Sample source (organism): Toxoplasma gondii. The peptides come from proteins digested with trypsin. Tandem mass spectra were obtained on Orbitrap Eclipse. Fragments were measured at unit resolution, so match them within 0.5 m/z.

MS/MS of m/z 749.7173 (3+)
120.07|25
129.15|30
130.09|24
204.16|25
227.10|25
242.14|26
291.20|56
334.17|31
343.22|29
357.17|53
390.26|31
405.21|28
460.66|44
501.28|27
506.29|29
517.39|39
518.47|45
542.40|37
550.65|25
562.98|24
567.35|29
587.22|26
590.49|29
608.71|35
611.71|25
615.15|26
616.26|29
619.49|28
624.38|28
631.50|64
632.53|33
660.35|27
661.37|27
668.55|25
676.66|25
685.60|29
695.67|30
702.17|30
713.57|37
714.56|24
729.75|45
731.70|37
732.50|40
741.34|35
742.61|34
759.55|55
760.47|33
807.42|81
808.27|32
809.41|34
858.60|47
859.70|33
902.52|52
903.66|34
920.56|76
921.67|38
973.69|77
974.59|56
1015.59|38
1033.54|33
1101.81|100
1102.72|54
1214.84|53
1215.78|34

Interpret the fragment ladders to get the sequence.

Neutral precursor mass: 2246.130 Da, from m/z 749.7173 at charge 3+.

The y ions, taken from the C-terminus, build up from water plus a proton (19.018):
y2 204.16: +185.14 = a gap that fits A + N, or G + K/Q (order open)
y3 291.20: +87.04 = S
y4 390.26: +99.06 = V
y5 518.47: +128.21 = K/Q
y6 631.50: +113.03 = L/I
y7 759.55: +128.05 = K/Q
y8 858.60: +99.05 = V
y9 973.69: +115.09 = D
y10 1101.81: +128.12 = K/Q
y11 1214.84: +113.03 = L/I
From the last y ion to the whole peptide (MH+): 1032.30 = an open gap

Stepping through the b ions from the N-terminus, beginning from a proton (1.007):
b2 334.17: +333.16 = a gap that fits F + W, or M(+15.99) + W (order open)
b3 405.21: +71.04 = A
b4 506.29: +101.08 = T
b ion 807.42: +301.13 = a gap that fits D + W (order open)
b ion 920.56: +113.14 = L/I
b ion 1033.54: +112.98 = L/I

Sequence with mass gaps: [gap 333.16]AT[gap 301.13]LLL(K/Q)DV(K/Q)L(K/Q)VS[gap 185.14]. L is written for L/I.

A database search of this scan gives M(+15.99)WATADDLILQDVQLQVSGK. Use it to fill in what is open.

333.16 = M(+15.99)W (calculated 333.115)
301.13 = ADD (calculated 301.091)
185.14 = GK (calculated 185.116)
The whole peptide comes to 2246.125 Da, against 2246.130 measured.

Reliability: 99%
Identified fragments: {"a1": 120.07, "y1-H2O": 129.15, "y2": 204.16, "y3": 291.20, "b2": 334.17, "y4": 390.26, "b3": 405.21, "b4": 506.29, "y5": 518.47, "y6": 631.50, "y6 isotope": 632.53, "b12 2+": 695.67, "y7": 759.55, "y7 isotope": 760.47, "b7": 807.42, "b7 isotope": 808.27, "y8": 858.60, "y8 isotope": 859.70, "b8-H2O": 902.52, "b8-H2O isotope": 903.66, "b8": 920.56, "b8 isotope": 921.67, "y9": 973.69, "y9 isotope": 974.59, "b9-H2O": 1015.59, "b9": 1033.54, "y10": 1101.81, "y10 isotope": 1102.72, "y11": 1214.84, "y11 isotope": 1215.78}